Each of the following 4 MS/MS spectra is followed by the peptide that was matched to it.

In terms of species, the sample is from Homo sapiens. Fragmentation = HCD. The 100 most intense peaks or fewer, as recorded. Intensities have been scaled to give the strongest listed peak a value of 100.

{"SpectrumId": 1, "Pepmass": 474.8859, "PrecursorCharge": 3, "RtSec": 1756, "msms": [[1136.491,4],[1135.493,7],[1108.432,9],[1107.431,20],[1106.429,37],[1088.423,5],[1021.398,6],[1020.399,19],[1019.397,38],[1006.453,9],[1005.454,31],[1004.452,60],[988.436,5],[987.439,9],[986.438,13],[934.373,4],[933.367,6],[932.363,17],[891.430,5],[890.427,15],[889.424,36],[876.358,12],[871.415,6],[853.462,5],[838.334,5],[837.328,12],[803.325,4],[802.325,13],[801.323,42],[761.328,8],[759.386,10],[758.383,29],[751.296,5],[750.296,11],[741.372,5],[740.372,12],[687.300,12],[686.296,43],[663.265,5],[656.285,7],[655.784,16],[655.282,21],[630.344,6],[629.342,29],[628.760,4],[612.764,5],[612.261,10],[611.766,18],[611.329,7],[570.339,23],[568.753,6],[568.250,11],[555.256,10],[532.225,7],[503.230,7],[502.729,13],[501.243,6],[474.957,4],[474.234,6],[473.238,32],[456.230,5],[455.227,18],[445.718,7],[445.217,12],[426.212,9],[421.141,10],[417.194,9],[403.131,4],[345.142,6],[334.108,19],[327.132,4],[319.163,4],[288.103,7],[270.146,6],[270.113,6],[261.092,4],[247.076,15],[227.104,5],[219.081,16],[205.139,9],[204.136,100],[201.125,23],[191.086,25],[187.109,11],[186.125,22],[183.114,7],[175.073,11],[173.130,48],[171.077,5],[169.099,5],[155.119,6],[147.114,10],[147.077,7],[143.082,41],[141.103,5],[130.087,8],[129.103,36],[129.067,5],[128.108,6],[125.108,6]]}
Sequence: ISSMDMERPGDGK 99%
Molecular formula: C56H95N17O22S2
Precursor error: +5.6 ppm
Protein match: Frizzled-10 (FZD10, Q9ULW2)
Species: Homo sapiens
Order not fixed by the main ion series: P9-G10
Marked peaks: y2 = 204.136 | y9 = 1004.452 | a2 = 173.130 | y8 = 889.424 | y1-H2O = 129.103 | y5 = 473.238 | y9 isotope = 1005.454 | y7 = 758.383 | y6 = 629.342 | internal SM-CO = 191.086 | b2 = 201.125 | y2-H2O = 186.125 | y12(2+) = 655.282 | internal SMD = 334.108 | y5-H2O = 455.227 | y11(2+) = 611.766 | y12(2+) isotope = 655.784 | internal SM = 219.081 | y8 isotope = 890.427 | internal MD = 247.076 | y9(2+) = 502.729 | y9-H2O = 986.438 | y7-H2O = 740.372 | y8(2+) = 445.217 | internal SS = 175.073 | y2-NH3 = 187.109 | y10(2+) = 568.250 | y7 isotope = 759.386 | internal SSMD = 421.141 | y1 = 147.114 | y9-H2O isotope = 987.439 | internal MER = 417.194 | internal RPGD = 426.212 | y2 isotope = 205.139 | y9 2nd isotope = 1006.453 | y1-NH3 = 130.087 | y10 = 1135.493 | internal SS-CO = 147.077 | b2-H2O = 183.114 | internal DMER = 532.225 | y8(2+) isotope = 445.718 | y6-H2O = 611.329 | y9(2+) isotope = 503.230 | y12(2+) 2nd isotope = 656.285 | y6 isotope = 630.344 | y10(2+) isotope = 568.753 | y8-H2O = 871.415 | b3-H2O = 270.146 | y7-H2O isotope = 741.372 | y8 2nd isotope = 891.430 | y5-H2O isotope = 456.230 | y9-H2O 2nd isotope = 988.436 | internal PGDG = 327.132 | y3 = 319.163 | y10 isotope = 1136.491 | internal ME = 261.092

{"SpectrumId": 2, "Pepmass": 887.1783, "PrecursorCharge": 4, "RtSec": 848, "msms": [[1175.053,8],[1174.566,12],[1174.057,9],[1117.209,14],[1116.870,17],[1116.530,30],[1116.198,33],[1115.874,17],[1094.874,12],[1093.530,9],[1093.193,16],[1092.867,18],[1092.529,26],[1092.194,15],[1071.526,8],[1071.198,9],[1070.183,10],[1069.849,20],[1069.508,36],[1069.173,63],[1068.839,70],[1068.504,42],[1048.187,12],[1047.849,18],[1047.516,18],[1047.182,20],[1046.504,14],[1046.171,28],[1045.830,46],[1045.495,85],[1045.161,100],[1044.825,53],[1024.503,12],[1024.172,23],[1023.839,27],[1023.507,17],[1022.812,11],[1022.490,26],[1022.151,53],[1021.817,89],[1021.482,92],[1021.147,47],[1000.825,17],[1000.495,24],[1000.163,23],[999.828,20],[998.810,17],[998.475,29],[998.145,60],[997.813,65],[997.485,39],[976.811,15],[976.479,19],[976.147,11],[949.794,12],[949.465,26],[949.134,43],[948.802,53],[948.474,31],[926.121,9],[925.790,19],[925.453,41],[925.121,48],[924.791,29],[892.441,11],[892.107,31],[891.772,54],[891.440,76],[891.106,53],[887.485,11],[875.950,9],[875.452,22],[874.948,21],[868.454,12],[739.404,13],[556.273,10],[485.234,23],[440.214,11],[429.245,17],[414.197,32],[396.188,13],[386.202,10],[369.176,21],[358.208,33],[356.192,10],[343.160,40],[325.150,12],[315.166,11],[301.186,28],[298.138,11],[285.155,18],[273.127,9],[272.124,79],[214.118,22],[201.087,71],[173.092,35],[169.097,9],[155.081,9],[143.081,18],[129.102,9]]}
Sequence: AEAAAAAM(ox)ATPARPGEAEDAAERPLQDEPAAAAGPGK 90%
Molecular formula: C147H237N45O55S
Precursor error: -0.3 ppm
Order not fixed by the main ion series: A1-E2, P11-R13, P14-D19, A20-D27, P29-A32, P35-K37
Marked peaks: y32(3+) isotope = 1045.161 | y31(3+) isotope = 1021.482 | y31(3+) 2nd isotope = 1021.817 | y32(3+) 2nd isotope = 1045.495 | b3 = 272.124 | y27(3+) isotope = 891.440 | b2 = 201.087 | y33(3+) isotope = 1068.839 | y30(3+) isotope = 997.813 | y33(3+) 2nd isotope = 1069.173 | y30(3+) 2nd isotope = 998.145 | y27(3+) 2nd isotope = 891.772 | y29(3+) isotope = 948.802 | y32(3+) = 1044.825 | y31(3+) 3rd isotope = 1022.151 | y27(3+) = 891.106 | y28(3+) isotope = 925.121 | y31(3+) = 1021.147 | y32(3+) 3rd isotope = 1045.830 | y29(3+) 2nd isotope = 949.134 | y33(3+) = 1068.504 | y28(3+) 2nd isotope = 925.453 | b4 = 343.160 | y30(3+) = 997.485 | y33(3+) 3rd isotope = 1069.508 | a2 = 173.092 | y4 = 358.208 | b5 = 414.197 | y29(3+) = 948.474 | y27(3+) 3rd isotope = 892.107 | y30(3+) 3rd isotope = 998.475 | y28(3+) = 924.791 | y3 = 301.186 | y29(3+) 3rd isotope = 949.465 | y34(3+) isotope = 1092.529 | b6 = 485.234 | internal AAA = 214.118 | y18(2+) isotope = 875.452 | y18(2+) = 874.948 | internal EPAA = 369.176 | y28(3+) 3rd isotope = 925.790 | internal AAAA = 285.155 | y34(3+) 2nd isotope = 1092.867 | internal AA = 143.081 | y35(3+) = 1115.874 | y5 = 429.245 | y21-H2O(2+) = 1023.507 | y34(3+) 3rd isotope = 1093.193 | y34(3+) = 1092.194 | y9 = 739.404 | b5-H2O = 396.188 | b4-H2O = 325.150 | y10 = 868.454 | y24(2+) isotope = 1174.566 | a4 = 315.166 | internal EPA = 298.138 | b7 = 556.273 | a5 = 386.202 | b3 isotope = 273.127 | y18(2+) 2nd isotope = 875.950 | y1-H2O = 129.102 | internal PG = 155.081 | y24(2+) = 1174.057 | internal PA = 169.097

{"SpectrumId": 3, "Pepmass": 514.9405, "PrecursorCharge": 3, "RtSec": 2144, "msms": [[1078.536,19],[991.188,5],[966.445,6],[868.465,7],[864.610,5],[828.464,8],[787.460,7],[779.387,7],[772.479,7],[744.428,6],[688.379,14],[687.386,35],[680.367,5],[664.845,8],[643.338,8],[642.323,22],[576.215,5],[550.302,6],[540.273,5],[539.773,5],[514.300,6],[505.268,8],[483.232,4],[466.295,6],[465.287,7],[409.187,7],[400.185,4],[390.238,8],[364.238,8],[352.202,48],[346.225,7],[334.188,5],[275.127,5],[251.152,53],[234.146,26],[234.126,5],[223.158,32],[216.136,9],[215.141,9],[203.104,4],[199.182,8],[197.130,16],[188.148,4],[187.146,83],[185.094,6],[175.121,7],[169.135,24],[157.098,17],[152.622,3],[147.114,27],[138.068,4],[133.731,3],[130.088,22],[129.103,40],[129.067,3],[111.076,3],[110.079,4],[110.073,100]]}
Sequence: TLHLIGEHHDGVSK 99%
Molecular formula: C67H107N21O21
Precursor error: +3.0 ppm
Order not fixed by the main ion series: T1-L2, G6-E7, G11-V12
Marked peaks: immonium H = 110.073 | a2 = 187.146 | internal LH = 251.152 | b3 = 352.202 | y1-H2O = 129.103 | internal LH-CO = 223.158 | y1 = 147.114 | y2 = 234.146 | y6 = 642.323 | y1-NH3 = 130.088 | y10 = 1078.536 | internal GV = 157.098 | b2-H2O = 197.130 | y2-H2O = 216.136 | b2 = 215.141 | y12(2+) = 664.845 | internal LHL = 364.238 | y4 = 390.238 | y5 = 505.268 | y7 = 779.387 | b4 = 465.287 | internal HDGV = 409.187 | internal HH = 275.127 | y10(2+) = 539.773 | b3-H2O = 334.188 | y10(2+) isotope = 540.273 | y9(2+) = 483.232 | a2 isotope = 188.148 | immonium H isotope = 111.076

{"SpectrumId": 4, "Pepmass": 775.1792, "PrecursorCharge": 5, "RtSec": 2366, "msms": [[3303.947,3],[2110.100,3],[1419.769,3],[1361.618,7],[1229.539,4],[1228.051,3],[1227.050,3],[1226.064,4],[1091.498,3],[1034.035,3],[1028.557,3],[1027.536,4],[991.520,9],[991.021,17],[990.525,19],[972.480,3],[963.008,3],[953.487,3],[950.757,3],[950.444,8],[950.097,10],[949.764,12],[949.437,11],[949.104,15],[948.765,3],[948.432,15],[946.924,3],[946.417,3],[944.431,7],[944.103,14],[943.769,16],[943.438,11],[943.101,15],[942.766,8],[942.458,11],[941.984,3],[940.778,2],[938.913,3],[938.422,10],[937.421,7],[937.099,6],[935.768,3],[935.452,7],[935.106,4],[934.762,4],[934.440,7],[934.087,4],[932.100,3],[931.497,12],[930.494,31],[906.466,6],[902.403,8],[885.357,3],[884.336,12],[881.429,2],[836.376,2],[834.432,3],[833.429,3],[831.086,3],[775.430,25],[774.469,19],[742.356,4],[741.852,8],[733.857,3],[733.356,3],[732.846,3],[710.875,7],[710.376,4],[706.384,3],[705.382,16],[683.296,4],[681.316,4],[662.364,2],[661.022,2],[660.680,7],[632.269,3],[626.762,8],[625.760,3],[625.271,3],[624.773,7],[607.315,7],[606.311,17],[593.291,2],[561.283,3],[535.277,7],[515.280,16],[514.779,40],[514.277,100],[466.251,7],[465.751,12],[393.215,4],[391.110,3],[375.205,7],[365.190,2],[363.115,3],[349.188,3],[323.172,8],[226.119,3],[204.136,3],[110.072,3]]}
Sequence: (ac)-SGMISAHC(cam)NLHLPGSSNSPASAPHPPPTPPQVAETTGK 90%
Molecular formula: C165H259N49O55S2
Precursor error: +4.6 ppm
Protein match: Cyclin-J-like protein (CCNJL, Q8IV13)
Species: Homo sapiens
Order not fixed by the main ion series: S1-N17, S21-H24, P25-T28, E34-T36, G37-K38
Marked peaks: y10(2+) = 514.277 | y10(2+) isotope = 514.779 | y9 = 930.494 | y20(2+) = 990.525 | y20(2+) isotope = 991.021 | y6 = 606.311 | y10(2+) 2nd isotope = 515.280 | y7 = 705.382 | b28(3+) = 949.104 | b28(3+) 2nd isotope = 949.764 | y9 isotope = 931.497 | y9(2+) = 465.751 | b28(3+) isotope = 949.437 | b28(3+) 3rd isotope = 950.097 | b18-NH3(2+) = 938.422 | y20(2+) 2nd isotope = 991.520 | internal PPQ = 323.172 | y9(2+) isotope = 466.251 | y5 = 535.277 | y6 isotope = 607.315 | y20(3+) = 660.680 | y14(2+) isotope = 710.875 | y18(2+) = 906.466 | y14(2+) = 710.376 | internal PPPT = 393.215 | y10 = 1027.536 | y19(2+) = 941.984 | b24(2+) = 1227.050 | y8 = 833.429 | immonium H = 110.072 | y8 isotope = 834.432 | y14 = 1419.769 | internal PASAPH = 561.283 | y2 = 204.136 | y7 isotope = 706.384 | y21(2+) = 1034.035 | internal PQ = 226.119